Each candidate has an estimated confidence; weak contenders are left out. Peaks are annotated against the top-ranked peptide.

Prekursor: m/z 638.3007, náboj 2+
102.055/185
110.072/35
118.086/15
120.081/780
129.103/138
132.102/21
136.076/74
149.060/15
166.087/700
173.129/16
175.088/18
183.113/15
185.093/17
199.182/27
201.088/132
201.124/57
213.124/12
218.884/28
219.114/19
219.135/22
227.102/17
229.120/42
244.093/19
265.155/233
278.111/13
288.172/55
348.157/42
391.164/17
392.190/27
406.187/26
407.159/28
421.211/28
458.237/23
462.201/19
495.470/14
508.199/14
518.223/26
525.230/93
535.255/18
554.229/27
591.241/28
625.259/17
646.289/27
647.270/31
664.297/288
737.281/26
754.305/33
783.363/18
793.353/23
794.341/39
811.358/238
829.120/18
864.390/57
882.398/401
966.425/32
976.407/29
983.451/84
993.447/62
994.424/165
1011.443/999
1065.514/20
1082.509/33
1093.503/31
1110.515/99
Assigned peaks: y1+ +F 166.087 | y2+ +V 265.155 | b3+ +KEY 421.211 | b4+ +N 535.255 | b5+ +E 664.297 | b6+ +F 811.358 | b6++ 406.187 | b7+ +A 882.398 | b8+ +E 1011.443 | b9+ +V 1110.515 | b4-NH3+ 518.223 | b5-H2O+ 646.289 | b5-NH3+ 647.270 | b6-H2O+ 793.353 | b6-NH3+ 794.341 | b7-H2O+ 864.390 | b8-H2O+ 993.447 | b8-NH3+ 994.424 | b9-NH3+ 1093.503 | a8+ 983.451 | internal-AE 201.088 | internal-EV-CO 201.124 | internal-FA 219.114 | internal-EV 229.120 | internal-NE 244.093 | internal-EFA 348.157 | internal-NEF 391.164 | internal-EYN 407.159 | internal-NEFA 462.201 | internal-YNEF 554.229 | imm. E 102.055 | imm. F 120.081 | imm. Y 136.076
Putative IDs:
- KEYNEFAEVF (0.99)
Mods: none | Molecular formula: C60H82N12O19 | Calculated monoisotopic mass: 1274.5819 Da | Share of listed intensity explained: 85% | Protein match: Importin-7 (IPO7, O95373) | Residues: 283-292

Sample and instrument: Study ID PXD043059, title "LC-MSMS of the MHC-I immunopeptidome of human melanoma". Taxonomy: Homo sapiens. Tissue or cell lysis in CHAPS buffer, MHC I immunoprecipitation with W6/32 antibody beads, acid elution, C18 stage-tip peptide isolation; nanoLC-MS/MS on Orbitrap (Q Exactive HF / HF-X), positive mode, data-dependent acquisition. Sample details: extract: MHC class I immunoprecipitated peptides. No enzymatic digestion preceded the measurement of these peptides.